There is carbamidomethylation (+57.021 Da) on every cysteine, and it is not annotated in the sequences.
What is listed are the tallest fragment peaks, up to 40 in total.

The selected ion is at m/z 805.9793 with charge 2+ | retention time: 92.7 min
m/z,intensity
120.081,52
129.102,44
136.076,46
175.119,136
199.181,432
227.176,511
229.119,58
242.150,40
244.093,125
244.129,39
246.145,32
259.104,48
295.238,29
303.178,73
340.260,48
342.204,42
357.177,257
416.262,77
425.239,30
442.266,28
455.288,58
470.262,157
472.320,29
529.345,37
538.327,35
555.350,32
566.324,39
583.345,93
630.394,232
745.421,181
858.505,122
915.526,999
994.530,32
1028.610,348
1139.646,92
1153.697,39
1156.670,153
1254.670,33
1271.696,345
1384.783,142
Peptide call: LLLN[Deamidated]QIGLDTIIQR [99%]
Precursor error: +2.3 ppm | Observed mass: 1609.944 Da
Fragment ions:
915.526	y(8)
227.176	b(2)
199.181	a(2)
1028.610	y(9)
1271.696	y(11)
357.177	internal LN[Deamidated]Q
630.394	y(5)
745.421	y(6)
470.262	internal LLN[Deamidated]Q
1156.670	y(10)
1384.783	y(12)
175.119	y(1)
244.093	internal N[Deamidated]Q
858.505	y(7)
583.345	b(5)
1139.646	y(10)-NH3
416.262	y(3)
303.178	y(2)
229.119	internal LN[Deamidated]
455.288	b(4)
340.260	b(3)
342.204	internal LLN[Deamidated]
242.150	internal QI
566.324	b(5)-NH3
529.345	y(4)
1254.670	y(11)-NH3
555.350	a(5)

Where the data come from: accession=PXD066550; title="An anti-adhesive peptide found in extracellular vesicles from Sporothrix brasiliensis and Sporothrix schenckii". The sample is from Sporothrix sp. EVs lyophilized, bead-lysed in 8 M urea, reduced (DTT), alkylated (iodoacetamide), trypsin-digested, stage-tip desalted; nanoLC C18 90-min gradient on Orbitrap Exploris 480, DDA with HCD. The proteins were cleaved with trypsin. The spectra come from Orbitrap Exploris 480, and fragmentation was by HCD.